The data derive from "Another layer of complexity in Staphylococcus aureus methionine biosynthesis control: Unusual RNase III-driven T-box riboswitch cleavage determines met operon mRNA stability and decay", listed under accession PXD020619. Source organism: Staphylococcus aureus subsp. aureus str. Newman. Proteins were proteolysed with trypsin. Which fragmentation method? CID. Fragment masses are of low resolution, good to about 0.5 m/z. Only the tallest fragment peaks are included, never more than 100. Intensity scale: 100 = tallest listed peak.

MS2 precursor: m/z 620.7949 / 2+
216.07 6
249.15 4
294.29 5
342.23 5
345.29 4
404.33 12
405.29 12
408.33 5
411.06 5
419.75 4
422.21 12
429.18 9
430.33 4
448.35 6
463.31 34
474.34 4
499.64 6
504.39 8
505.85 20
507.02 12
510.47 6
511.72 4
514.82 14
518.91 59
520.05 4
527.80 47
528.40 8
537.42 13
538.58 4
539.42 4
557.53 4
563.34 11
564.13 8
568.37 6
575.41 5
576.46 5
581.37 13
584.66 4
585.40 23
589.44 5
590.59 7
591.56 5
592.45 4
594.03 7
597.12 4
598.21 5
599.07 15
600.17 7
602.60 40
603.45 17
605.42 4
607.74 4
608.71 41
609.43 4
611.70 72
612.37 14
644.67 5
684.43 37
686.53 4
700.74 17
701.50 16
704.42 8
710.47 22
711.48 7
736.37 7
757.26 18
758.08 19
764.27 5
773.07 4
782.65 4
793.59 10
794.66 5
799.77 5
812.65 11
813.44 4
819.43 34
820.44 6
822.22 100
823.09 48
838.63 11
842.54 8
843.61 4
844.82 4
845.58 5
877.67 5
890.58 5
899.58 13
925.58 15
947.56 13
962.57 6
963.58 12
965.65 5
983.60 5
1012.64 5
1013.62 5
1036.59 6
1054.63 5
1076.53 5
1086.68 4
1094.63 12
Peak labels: nothing assigned
Peptide: unassigned
Measured neutral mass: 1239.575 Da